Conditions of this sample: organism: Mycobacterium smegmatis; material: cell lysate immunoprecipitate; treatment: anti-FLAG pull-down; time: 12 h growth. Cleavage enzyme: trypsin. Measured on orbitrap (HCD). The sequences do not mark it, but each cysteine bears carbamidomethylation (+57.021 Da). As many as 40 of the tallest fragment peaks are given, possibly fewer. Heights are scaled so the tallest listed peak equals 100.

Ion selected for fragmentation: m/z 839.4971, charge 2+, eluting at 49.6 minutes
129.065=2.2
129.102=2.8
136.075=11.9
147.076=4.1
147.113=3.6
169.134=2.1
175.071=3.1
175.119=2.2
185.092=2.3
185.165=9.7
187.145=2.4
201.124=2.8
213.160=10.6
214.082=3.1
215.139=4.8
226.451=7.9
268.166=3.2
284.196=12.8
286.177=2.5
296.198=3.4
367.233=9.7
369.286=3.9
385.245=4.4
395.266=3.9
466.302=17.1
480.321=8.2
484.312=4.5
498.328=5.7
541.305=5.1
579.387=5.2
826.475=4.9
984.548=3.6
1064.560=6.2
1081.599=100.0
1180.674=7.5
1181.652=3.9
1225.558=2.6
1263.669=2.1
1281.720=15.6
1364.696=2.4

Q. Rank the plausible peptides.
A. LVAITVPGTPIEQALR
Conf.: 0.99

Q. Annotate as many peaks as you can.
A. 175.119 y1, 185.165 a2, 187.145 IT-CO internal, 201.124 TV internal, 213.160 b2, 215.139 IT internal, 268.166 AIT-H2O internal, 284.196 b3, 286.177 AIT internal, 385.245 VAIT internal, 480.321 b5-H2O, 498.328 b5, 541.305 y10^2+, 579.387 b6-H2O, 826.475 y7, 984.548 y9, 1064.560 y10-NH3, 1081.599 y10, 1180.674 y11, 1281.720 y12

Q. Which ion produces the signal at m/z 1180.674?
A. The peak at m/z 1180.674 comes from y11, that is, the last 11 residues (VPGTPIEQALR), charge 1+.

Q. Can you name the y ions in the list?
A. y1, y7, y9, y10, y11 and y12.